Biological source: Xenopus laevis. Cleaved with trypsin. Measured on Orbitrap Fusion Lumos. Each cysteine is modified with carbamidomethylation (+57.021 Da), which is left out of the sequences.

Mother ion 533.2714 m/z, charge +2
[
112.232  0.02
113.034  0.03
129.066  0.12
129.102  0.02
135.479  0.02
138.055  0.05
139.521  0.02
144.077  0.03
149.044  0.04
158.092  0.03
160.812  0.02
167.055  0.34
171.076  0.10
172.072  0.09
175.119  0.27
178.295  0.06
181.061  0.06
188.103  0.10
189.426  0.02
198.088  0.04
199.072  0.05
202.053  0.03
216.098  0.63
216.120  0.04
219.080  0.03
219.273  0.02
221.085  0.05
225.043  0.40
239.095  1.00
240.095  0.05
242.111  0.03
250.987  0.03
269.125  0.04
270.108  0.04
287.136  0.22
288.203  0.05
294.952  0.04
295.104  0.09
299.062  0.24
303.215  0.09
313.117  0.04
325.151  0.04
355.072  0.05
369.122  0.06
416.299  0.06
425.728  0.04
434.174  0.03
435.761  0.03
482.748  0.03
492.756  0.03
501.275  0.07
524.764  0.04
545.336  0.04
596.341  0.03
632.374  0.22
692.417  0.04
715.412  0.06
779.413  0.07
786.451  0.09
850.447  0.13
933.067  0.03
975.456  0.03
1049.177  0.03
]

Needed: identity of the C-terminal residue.
The residue is arginine (R).

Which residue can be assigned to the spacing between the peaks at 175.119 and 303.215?
Gap: 128.096 | Match: lysine (K) | Residue mass: 128.095

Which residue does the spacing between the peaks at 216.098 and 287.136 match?
Observed 71.038, residue mass 71.037, matched to alanine (A).

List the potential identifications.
{"TNAM(+15.99)SEIKR": 0.99}

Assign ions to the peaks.
- 158.09: y1-NH3
- 175.12: y1
- 188.10: a2
- 198.09: b2-H2O
- 199.07: b2-NH3
- 216.10: b2
- 269.13: b3-H2O
- 270.11: b3-NH3
- 287.14: b3
- 303.22: y2
- 416.30: y3
- 425.73: y7 2+
- 434.17: b4
- 482.75: y8 2+
- 501.28: prec-CH4SO 2+
- 524.76: prec-NH3 2+
- 545.34: y4
- 632.37: y5
- 715.41: y6-CH4SO
- 779.41: y6
- 786.45: y7-CH4SO
- 850.45: y7

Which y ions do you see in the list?
y1, y2, y3, y4, y5, y6, y7 and y8.